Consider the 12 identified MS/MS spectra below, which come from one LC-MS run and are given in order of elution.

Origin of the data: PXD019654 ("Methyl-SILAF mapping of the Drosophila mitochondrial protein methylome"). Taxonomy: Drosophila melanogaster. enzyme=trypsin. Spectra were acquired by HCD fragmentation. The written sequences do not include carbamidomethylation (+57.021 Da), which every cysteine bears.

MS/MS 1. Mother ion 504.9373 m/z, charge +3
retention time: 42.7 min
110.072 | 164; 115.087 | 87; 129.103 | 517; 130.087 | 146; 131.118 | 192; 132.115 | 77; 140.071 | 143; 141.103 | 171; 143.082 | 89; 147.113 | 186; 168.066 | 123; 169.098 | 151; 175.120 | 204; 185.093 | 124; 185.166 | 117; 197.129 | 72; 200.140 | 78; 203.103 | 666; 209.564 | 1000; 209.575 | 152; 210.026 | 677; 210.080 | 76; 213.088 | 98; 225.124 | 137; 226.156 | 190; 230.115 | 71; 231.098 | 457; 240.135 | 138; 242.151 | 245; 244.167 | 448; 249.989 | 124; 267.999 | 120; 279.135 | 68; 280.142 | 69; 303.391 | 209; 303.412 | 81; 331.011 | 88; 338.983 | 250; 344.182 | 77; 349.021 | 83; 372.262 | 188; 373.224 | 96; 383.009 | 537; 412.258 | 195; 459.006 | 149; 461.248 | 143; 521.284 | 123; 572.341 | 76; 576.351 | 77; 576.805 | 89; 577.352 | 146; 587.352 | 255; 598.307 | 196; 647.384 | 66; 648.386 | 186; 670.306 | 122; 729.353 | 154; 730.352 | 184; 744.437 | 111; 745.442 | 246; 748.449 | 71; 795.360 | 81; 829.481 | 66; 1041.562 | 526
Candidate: TEIQPDEKAEPKK (prob. 90%); or TEIQPDEKAEKPK (prob. 10%)
The order of two neighbouring residues is in doubt.
Peak assignments under the best match:
  129.10 y1-H2O
  130.09 y1-NH3
  147.11 y1
  203.10 a2
  213.09 b2-H2O
  231.10 b2
  242.15 y4-H2O++
  344.18 b3
  372.26 y3
  521.28 y9++
  572.34 y5
  576.81 y10-NH3++
  670.31 internal PDEKAE
  795.36 b7-H2O
  829.48 y7
  1041.56 y9

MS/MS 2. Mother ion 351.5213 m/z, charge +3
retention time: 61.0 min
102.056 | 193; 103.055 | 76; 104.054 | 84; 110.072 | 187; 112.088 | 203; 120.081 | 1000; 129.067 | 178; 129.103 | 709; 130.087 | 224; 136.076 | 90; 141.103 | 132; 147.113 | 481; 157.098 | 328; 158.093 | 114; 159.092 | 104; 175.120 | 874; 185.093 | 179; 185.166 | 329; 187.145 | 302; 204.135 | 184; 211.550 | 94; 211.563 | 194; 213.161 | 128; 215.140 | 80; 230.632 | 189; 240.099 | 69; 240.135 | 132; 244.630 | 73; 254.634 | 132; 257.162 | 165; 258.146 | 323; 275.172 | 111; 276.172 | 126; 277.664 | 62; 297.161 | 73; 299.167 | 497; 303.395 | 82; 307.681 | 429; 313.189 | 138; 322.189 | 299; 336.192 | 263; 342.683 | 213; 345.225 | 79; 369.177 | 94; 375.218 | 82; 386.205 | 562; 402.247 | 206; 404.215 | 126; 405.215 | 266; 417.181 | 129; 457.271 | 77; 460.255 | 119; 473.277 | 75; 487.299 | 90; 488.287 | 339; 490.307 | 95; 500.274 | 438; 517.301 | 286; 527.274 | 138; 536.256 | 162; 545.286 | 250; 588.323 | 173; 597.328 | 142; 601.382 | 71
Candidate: FKEMLEQK (prob. 99%)
Peak assignments:
  102.06 immonium E
  104.05 immonium M
  120.08 immonium F
  129.10 y1-H2O
  130.09 y1-NH3
  147.11 y1
  257.16 y2-H2O
  258.15 y2-NH3
  275.17 y2
  276.17 b2
  386.21 y3-H2O
  404.22 y3
  405.22 b3
  500.27 y4-NH3
  517.30 y4
  536.26 b4

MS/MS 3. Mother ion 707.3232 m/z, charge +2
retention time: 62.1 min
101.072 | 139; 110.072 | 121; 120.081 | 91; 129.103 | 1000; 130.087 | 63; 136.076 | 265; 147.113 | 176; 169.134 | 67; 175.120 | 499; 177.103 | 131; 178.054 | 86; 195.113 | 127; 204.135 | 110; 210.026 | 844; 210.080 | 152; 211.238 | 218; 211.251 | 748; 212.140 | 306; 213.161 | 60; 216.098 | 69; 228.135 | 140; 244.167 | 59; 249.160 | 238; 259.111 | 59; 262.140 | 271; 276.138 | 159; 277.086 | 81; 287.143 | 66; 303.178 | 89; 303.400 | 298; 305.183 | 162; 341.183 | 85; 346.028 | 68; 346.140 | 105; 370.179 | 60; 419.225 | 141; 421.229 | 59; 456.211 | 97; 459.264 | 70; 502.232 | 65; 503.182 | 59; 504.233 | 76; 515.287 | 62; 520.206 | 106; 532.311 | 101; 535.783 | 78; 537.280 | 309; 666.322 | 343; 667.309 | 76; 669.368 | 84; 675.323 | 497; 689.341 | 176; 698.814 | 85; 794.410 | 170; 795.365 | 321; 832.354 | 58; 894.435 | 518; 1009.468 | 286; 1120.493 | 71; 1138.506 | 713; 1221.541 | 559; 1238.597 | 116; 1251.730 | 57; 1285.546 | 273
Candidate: KM(ox)EDVEESFQR (prob. 99%)
Peak assignments:
  101.07 immonium Q
  120.08 immonium F
  175.12 y1
  212.14 b2-CH4SO
  259.11 b2-NH3
  276.14 b2
  303.18 y2
  341.18 b3-CH4SO
  456.21 b4-CH4SO
  503.18 b4-NH3
  520.21 b4
  537.28 y4
  666.32 y5
  675.32 prec-CH4SO++
  698.81 prec-NH3++
  795.37 y6
  894.44 y7
  1009.47 y8
  1120.49 y9-H2O
  1138.51 y9
  1221.54 y10-CH4SO
  1285.55 y10

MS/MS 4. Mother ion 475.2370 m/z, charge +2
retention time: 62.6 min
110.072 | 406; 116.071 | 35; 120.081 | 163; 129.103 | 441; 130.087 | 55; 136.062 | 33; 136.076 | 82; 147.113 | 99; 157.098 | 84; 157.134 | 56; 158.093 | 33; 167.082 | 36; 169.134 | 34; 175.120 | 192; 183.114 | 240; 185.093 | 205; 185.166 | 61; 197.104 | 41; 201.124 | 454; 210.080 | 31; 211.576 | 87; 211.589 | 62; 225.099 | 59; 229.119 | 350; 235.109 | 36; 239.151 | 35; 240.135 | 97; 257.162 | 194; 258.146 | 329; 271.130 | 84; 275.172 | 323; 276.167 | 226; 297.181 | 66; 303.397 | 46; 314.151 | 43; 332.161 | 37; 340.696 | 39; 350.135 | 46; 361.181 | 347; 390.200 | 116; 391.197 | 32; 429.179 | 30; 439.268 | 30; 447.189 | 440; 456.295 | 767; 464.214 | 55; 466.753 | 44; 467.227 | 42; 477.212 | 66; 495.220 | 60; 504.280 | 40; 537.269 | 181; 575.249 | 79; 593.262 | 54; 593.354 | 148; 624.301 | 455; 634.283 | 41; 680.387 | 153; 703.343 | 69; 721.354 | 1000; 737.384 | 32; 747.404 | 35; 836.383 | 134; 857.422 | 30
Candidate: IDPSFDQK (prob. 99%)
Peak assignments:
  120.08 immonium F
  129.10 y1-H2O
  130.09 y1-NH3
  147.11 y1
  157.10 internal PS-CO
  167.08 internal PS-H2O
  185.09 internal PS
  201.12 a2
  229.12 b2
  235.11 internal SF
  257.16 y2-H2O
  258.15 y2-NH3
  275.17 y2
  314.15 internal PSF-H2O
  332.16 internal PSF
  350.14 internal SFD
  361.18 y6++
  390.20 y3
  447.19 internal DPSF
  537.27 y4
  575.25 internal PSFDQ
  624.30 y5
  703.34 y6-H2O
  721.35 y6
  836.38 y7

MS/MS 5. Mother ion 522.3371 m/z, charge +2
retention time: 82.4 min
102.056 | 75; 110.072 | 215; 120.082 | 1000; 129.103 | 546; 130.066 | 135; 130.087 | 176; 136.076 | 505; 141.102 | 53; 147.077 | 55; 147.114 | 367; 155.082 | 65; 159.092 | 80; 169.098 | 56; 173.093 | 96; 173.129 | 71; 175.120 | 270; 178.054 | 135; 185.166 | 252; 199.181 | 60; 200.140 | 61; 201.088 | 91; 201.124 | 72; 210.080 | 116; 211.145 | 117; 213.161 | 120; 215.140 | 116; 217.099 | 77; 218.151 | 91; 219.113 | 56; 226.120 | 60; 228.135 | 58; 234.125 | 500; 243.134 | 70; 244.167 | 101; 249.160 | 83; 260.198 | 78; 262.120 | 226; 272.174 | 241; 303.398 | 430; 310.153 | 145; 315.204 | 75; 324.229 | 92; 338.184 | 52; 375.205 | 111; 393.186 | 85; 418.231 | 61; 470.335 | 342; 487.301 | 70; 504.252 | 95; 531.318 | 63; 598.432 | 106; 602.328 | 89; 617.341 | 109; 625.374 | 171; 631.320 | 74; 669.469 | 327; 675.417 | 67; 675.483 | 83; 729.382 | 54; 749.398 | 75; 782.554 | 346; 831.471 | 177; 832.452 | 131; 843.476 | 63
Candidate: NFIAKPLLK (prob. 99%)
Peak assignments:
  120.08 immonium F
  129.10 y1-H2O
  130.09 y1-NH3
  147.11 y1
  234.13 a2
  260.20 y2
  262.12 b2
  324.23 internal PLL
  375.21 b3
  470.34 y4
  598.43 y5
  669.47 y6
  782.55 y7

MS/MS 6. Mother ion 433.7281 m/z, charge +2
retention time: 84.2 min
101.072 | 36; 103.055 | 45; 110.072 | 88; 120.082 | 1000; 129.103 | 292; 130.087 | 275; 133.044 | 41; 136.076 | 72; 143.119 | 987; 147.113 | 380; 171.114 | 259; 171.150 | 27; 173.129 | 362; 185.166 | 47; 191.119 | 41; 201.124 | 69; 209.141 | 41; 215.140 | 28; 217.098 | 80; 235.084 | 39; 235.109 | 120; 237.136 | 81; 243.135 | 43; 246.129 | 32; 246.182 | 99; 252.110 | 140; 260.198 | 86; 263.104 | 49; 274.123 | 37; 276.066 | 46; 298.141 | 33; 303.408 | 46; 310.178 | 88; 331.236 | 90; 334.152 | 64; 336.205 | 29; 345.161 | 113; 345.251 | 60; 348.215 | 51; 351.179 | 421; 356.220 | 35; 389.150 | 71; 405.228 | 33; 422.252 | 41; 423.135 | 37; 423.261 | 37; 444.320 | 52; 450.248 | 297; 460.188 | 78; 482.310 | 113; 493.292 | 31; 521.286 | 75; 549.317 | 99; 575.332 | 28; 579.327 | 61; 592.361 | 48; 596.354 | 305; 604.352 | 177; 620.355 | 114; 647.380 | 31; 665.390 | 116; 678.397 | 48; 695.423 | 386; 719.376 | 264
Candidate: FDCLALK (prob. 99%)
Peak assignments:
  120.08 immonium F
  129.10 y1-H2O
  130.09 y1-NH3
  133.04 immonium C(cam)
  147.11 y1
  235.11 a2
  260.20 y2
  263.10 b2
  331.24 y3
  345.16 internal CLA
  389.15 internal DCL
  423.14 b3
  444.32 y4
  460.19 internal DCLA
  604.35 y5
  719.38 y6

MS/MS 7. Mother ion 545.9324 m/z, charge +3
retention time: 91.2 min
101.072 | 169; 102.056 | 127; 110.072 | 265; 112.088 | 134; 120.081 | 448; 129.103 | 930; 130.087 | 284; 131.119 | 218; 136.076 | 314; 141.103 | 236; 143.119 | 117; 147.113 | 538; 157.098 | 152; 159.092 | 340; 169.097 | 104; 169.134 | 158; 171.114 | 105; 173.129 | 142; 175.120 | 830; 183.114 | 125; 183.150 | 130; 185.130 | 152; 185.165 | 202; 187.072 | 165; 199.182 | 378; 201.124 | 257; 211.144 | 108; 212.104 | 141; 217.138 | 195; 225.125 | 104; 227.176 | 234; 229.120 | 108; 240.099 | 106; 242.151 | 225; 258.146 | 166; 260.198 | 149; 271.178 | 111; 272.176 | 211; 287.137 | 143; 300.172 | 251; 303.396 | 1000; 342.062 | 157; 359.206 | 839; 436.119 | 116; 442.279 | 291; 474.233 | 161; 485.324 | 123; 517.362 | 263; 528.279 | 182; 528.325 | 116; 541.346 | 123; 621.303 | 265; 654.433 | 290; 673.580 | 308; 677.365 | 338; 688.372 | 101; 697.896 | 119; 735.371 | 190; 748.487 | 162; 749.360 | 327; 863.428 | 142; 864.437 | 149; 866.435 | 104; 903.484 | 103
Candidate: LWETQTQQFDPSR (prob. 99%)
Peak assignments:
  101.07 immonium Q
  102.06 immonium E
  112.09 immonium R-NH3
  120.08 immonium F
  159.09 immonium W
  175.12 y1
  272.18 a2
  300.17 b2
  359.21 y3
  474.23 y4
  621.30 y5
  749.36 y6

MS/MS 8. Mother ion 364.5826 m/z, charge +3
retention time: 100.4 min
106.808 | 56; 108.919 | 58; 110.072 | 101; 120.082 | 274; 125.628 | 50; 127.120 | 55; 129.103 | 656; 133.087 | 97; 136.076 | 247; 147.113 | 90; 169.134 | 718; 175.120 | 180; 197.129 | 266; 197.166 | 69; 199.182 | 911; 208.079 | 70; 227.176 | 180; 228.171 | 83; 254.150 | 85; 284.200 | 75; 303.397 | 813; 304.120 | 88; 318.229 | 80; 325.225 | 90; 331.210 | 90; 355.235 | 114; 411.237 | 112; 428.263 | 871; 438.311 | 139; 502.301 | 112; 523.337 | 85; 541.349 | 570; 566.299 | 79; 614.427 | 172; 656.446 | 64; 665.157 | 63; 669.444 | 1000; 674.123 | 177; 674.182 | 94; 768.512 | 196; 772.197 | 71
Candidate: LLPVKLPGVR (prob. 99%)
Peak assignments:
  169.13 internal PV-CO
  175.12 y1
  197.13 internal PV
  199.18 a2
  227.18 b2
  228.17 internal VK
  254.15 internal PGV
  325.23 internal PVK
  331.21 y3
  411.24 y4-NH3
  428.26 y4
  438.31 internal LPVK
  541.35 y5
  669.44 y6
  768.51 y7

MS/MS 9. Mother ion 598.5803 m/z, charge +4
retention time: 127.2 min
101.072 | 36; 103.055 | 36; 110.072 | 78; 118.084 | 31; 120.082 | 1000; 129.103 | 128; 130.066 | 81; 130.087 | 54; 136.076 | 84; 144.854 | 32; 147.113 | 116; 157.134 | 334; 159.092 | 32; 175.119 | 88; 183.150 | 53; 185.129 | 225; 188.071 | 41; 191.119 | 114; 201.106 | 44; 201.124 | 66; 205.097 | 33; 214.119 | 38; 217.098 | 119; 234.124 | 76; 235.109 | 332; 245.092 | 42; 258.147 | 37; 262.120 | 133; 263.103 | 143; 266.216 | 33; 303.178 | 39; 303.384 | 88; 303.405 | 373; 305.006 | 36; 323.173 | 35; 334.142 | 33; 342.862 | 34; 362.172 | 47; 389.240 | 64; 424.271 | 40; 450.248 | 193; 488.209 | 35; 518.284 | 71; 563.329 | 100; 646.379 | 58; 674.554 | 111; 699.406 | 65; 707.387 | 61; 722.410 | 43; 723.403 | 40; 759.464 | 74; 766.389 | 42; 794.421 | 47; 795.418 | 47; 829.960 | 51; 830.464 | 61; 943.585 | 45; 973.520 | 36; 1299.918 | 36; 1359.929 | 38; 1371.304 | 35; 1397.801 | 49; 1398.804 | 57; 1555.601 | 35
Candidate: LAFNSTVNFPNKDAILKELEK (prob. 99%)
Peak assignments:
  120.08 immonium F
  129.10 y1-H2O
  130.09 y1-NH3
  147.11 y1
  157.13 a2
  185.13 b2
  201.12 internal TV
  214.12 internal VN
  234.12 internal FN-CO
  258.15 y2-H2O
  262.12 internal FN
  389.24 y3
  518.28 y4
  646.38 y5
  699.41 y12++
  759.46 y6
  829.96 y14++
  830.46 y14++ isotope
  943.59 y8
  1397.80 y12
  1398.80 y12 isotope

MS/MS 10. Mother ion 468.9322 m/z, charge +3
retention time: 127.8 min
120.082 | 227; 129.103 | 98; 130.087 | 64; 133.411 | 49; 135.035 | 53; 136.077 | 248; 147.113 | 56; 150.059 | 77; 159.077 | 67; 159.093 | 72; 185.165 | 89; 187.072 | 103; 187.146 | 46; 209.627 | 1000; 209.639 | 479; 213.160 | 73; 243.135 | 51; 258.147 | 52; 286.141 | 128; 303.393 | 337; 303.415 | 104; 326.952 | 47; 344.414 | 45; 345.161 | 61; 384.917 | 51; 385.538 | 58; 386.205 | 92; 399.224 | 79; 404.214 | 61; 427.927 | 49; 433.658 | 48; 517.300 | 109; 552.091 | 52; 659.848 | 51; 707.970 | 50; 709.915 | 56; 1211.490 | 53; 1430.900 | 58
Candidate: DAVLVYNLLEQK (prob. 99%)
Peak assignments:
  129.10 y1-H2O
  130.09 y1-NH3
  136.08 immonium Y
  147.11 y1
  159.08 a2
  187.07 b2
  258.15 a3
  286.14 b3
  386.21 y3-H2O
  399.22 b4
  404.21 y3
  517.30 y4

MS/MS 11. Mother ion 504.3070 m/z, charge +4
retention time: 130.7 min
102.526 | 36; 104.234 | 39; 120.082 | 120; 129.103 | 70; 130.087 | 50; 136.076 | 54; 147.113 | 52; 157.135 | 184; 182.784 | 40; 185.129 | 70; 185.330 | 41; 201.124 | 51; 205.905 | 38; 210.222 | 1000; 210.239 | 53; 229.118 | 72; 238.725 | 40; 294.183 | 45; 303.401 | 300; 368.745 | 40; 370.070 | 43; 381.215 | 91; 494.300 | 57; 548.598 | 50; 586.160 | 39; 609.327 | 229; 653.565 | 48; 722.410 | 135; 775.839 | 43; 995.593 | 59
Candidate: AIDKKPLVVGASILDLSFK (prob. 90%)
Peak assignments:
  120.08 immonium F
  129.10 y1-H2O
  130.09 y1-NH3
  147.11 y1
  157.14 a2
  185.13 b2
  294.18 y2
  381.22 y3
  494.30 y4
  609.33 y5
  722.41 y6

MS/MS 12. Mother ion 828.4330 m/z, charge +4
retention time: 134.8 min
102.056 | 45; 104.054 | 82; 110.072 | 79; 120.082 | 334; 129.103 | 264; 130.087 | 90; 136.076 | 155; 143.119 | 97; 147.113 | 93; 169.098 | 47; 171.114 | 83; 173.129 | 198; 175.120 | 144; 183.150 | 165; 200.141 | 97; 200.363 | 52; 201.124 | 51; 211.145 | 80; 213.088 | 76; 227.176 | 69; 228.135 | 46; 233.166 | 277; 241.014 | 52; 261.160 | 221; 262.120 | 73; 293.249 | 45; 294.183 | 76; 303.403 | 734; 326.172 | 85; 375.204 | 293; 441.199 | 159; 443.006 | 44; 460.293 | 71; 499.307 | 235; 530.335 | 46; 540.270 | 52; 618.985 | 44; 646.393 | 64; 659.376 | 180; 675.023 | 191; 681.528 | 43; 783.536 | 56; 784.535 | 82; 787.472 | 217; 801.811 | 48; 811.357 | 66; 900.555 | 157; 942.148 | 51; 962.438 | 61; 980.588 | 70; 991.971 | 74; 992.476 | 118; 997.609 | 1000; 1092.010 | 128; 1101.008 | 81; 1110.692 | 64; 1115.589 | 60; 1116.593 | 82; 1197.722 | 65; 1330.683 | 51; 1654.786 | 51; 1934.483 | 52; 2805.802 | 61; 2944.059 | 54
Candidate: LFNISGHVNRPCTVEEEMSIPLKELIER (prob. 90%)
Peak assignments:
  102.06 immonium E
  104.05 immonium M
  110.07 immonium H
  120.08 immonium F
  173.13 internal IS-CO
  175.12 y1
  183.15 internal IP-CO
  200.14 internal NI-CO
  201.12 internal IS
  211.15 internal IP
  227.18 internal LI
  228.14 internal NI
  233.17 a2
  261.16 b2
  262.12 internal FN
  375.20 b3
  499.31 y8++
  530.34 y4
  659.38 y5
  787.47 y6
  900.56 y7
  980.59 y8-NH3
  991.97 b17++
  992.48 b17++ isotope
  997.61 y8
  1092.01 b19-H2O++
  1101.01 b19++
  1110.69 y9
  1197.72 y10